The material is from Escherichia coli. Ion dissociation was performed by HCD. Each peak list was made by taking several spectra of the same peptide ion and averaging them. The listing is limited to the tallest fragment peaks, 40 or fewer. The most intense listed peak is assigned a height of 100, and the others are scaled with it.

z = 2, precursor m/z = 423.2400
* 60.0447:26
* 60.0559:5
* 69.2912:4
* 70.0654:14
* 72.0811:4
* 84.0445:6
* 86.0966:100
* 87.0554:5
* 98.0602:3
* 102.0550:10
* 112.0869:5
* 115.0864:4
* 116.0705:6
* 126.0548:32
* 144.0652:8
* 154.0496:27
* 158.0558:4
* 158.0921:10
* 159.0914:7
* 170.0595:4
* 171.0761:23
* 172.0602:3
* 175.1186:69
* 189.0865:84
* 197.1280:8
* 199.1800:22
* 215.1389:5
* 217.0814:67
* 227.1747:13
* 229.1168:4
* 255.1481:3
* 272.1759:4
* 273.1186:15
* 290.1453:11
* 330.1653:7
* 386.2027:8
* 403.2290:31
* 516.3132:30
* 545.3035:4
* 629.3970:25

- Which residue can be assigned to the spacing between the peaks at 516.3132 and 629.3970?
  Difference 113.0838, in line with leucine or isoleucine (L/I) (residue mass 113.0841).

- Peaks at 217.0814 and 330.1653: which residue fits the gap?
  Gap of 113.0839 observed, consistent with residue mass 113.0841 for leucine or isoleucine (L/I).

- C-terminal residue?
  R, that is, arginine.

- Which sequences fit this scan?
  SELLLDR
Conf.: almost certain

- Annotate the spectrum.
  y(1)	175.1186
y(2)	290.1453
y(3)	403.2290
y(4)	516.3132
y(5)	629.3970
b(2)	217.0814
b(3)	330.1653
y(1)-NH3	158.0921
y(2)-NH3	273.1186
y(3)-NH3	386.2027
a(1)	60.0447
a(2)	189.0865
internal LL-CO	199.1800
internal LL	227.1747
internal LD	229.1168
E-H2O immonium	84.0445
L/I immonium	86.0966
E immonium	102.0550
R-NH3 immonium	112.0869

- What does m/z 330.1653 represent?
  m/z 330.1653 is identified as b(3), representing the first 3 residues (SEL), charge 1+.

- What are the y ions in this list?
  y1, y2, y3, y4 and y5.

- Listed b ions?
  b2 and b3.

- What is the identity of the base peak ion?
  The peak at m/z 86.0966 is the ion L/I immonium, which here means the immonium ion of leucine or isoleucine.